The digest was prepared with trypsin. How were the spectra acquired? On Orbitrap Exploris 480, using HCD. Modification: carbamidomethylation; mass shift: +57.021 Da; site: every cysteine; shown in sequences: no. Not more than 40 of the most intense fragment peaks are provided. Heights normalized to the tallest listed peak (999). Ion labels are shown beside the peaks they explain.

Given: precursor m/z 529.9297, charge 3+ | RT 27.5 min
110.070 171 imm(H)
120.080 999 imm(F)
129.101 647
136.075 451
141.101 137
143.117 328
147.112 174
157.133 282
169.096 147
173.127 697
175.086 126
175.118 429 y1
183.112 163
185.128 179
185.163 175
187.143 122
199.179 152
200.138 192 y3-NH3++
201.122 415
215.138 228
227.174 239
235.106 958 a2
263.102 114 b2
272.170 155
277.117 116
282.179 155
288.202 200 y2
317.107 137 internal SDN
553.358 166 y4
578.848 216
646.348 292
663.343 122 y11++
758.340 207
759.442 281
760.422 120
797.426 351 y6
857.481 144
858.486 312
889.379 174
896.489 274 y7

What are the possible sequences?
#1 DFSDNLVEDHKIR (prob. 99%)

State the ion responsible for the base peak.
m/z: 120.080 | Ion: imm(F) | Description: the immonium ion of phenylalanine

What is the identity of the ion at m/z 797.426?
The peak at m/z 797.426 is assigned to y6, which represents the last 6 residues (EDHKIR), charge 1+.

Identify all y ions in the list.
y1, y2, y4, y6, y7 and y11.

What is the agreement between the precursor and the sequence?
Using the theoretical m/z of 529.9302, one obtains an error of -1.0 ppm.